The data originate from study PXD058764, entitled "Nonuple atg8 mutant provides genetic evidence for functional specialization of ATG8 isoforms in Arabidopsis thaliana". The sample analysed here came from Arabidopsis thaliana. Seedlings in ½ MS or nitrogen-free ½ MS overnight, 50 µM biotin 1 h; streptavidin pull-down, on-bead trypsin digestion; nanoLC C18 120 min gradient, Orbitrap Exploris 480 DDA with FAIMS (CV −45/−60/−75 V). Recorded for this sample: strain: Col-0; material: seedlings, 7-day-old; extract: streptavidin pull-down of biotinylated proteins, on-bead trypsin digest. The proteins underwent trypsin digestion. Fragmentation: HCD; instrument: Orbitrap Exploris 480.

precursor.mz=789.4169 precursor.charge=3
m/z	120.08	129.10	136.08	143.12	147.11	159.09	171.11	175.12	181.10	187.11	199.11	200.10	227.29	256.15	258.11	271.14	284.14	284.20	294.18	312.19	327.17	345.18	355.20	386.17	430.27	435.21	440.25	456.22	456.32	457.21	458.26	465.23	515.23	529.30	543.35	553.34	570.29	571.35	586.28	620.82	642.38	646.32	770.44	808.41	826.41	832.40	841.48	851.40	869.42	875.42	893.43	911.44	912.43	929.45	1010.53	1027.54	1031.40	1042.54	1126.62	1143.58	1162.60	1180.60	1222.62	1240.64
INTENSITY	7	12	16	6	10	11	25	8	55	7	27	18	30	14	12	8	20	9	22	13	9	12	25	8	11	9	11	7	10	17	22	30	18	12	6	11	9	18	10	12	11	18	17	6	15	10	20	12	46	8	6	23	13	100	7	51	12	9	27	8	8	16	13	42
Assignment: unassigned
Precursor neutral mass: 2365.229 Da